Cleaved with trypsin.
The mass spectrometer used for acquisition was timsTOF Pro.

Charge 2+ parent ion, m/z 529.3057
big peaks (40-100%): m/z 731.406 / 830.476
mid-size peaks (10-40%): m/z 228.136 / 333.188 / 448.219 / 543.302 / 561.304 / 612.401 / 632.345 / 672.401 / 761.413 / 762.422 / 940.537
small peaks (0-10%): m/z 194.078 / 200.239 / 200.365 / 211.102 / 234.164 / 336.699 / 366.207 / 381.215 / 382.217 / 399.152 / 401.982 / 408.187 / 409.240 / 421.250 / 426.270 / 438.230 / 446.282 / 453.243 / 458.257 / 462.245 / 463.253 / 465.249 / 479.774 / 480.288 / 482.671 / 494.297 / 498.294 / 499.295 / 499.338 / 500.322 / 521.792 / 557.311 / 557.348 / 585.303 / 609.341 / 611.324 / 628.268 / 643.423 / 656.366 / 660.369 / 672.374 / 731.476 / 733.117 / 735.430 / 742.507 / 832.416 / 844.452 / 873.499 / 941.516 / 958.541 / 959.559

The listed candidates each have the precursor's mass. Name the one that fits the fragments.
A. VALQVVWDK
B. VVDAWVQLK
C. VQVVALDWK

Candidate C, VQVVALDWK. The b and y ions that match come to 3 for A, 2 for B and 11 for C.

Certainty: almost certain
Peak assignments:
333.188 y2 +WK
448.219 y3 +D
561.304 y4 +L
632.345 y5 +A
731.406 y6 +V
366.207 y6²⁺
830.476 y7 +V
958.541 y8 +Q
479.774 y8²⁺
228.136 b2 +VQ
426.270 b4 +VV
543.302 y4-H2O
940.537 y8-H2O
941.516 y8-NH3
409.240 b4-NH3
480.288 b5-NH3